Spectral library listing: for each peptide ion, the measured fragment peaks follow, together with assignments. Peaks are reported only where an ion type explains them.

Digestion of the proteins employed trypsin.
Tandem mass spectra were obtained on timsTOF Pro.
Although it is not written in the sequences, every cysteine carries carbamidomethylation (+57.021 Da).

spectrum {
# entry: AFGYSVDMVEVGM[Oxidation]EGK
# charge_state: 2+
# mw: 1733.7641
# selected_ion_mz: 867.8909
#m/z	int	Annotation
276.131	189	b3
308.122	176	internal GYS
480.209	209	y4
508.215	170	b5-H2O
526.228	174	b5
537.233	841	y5
572.301	201	y6-CH4SO
636.299	659	y6
701.345	351	y7-CH4SO
765.341	999	y7
823.355	135	y15-H2O^2
864.409	830	y8
995.448	277	y9
1046.477	238	y10-CH4SO
1110.478	800	y10
1209.542	217	y11
1296.578	805	y12
}
Certainty: very strong, 99%

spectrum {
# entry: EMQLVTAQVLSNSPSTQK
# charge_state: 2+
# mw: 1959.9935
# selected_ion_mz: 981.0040
#m/z	int	Annotation
371.135	630	b3-H2O
389.148	679	b3
502.230	953	b4
560.302	332	y5
601.299	833	b5
647.332	246	y6
702.348	351	b6
761.377	640	y7
848.412	999	y8
850.954	154	y16^2
901.445	208	b8
961.492	792	y9
1000.506	374	b9
1060.556	267	y10
1188.618	714	y11
1360.702	946	y13
1960.988	292	parent
}
Certainty: very strong, 99%

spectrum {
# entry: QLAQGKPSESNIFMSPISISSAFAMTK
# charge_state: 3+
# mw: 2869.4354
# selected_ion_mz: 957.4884
#m/z	int	Annotation
313.187	43	b3
597.305	88	y5
618.323	150	b12-H2O^2
626.361	91	b6
626.828	772	y12^2
628.293	74	internal PSESNI
661.835	42	y13-NH3^2
670.347	363	y13^2
691.851	128	b13-H2O^2
842.408	435	y8
914.963	40	b17^2
955.491	142	y9
1042.520	279	y10
1122.542	227	b11-H2O
1140.560	248	b11
1155.609	38	y11
1225.651	129	a12
1236.631	260	b12-NH3
1252.656	532	y12
1253.649	999	b12
1339.687	195	y13
1382.693	228	b13-H2O
1400.716	591	b13
1470.741	153	y14
1513.739	140	b14-H2O
1531.763	267	b14
1617.790	70	y15
1618.790	652	b15
1715.840	60	b16
1811.877	68	b17-NH3
1828.930	114	b17
1897.941	175	b18-H2O
1915.955	191	b18
2430.202	82	y23
2623.295	45	b25
2629.301	100	y25
2870.443	356	parent
}
Certainty: very strong, 99%